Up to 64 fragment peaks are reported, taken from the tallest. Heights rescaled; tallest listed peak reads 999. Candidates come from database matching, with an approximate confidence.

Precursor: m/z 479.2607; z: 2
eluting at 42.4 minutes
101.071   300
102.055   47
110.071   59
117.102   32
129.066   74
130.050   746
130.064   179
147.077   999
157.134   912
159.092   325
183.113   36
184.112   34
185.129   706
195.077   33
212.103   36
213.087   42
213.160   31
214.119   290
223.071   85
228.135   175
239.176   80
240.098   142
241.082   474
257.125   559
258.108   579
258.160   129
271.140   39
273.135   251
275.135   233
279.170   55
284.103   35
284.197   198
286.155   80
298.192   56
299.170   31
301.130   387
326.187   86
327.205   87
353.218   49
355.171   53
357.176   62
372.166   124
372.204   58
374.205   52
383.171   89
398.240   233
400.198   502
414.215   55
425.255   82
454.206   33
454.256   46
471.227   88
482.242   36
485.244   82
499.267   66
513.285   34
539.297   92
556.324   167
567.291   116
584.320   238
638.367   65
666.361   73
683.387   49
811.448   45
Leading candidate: WNVLGLQGA
Assignment confidence: very high, 98%
PTMs: none
Theoretical neutral mass: 956.5080 Da
Mass error: -1.2 ppm
Peptide ends: one end was not made by the enzyme
Order not shown by the fragments: W1-N2, G5-L6, G8-A9
Peak annotations: 147.077 y2, 275.135 y3, 301.130 b2, 400.198 b3, 513.285 b4, 683.387 b6, 811.448 b7, 129.066 y2-18, 257.125 y3-18, 258.108 y3-17, 284.103 b2-17, 383.171 b3-17, 666.361 b6-17, 273.135 a2, 372.204 a3, 284.197 int LGL, 299.170 int GLQ, 327.205 int NVL, 101.071 imm Q, 159.092 imm W

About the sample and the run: Sample origin: Homo sapiens. Experimental condition: strain: HEK293T; material: cells, anti-FLAG immunoprecipitate (DVL3 gel band); genotype: FLAG-DVL3 overexpression; treatment: RIPK4 co-expression; extract: unenriched digest. Protease used: trypsin. Note that the data were acquired on LTQ Orbitrap Elite with HCD fragmentation.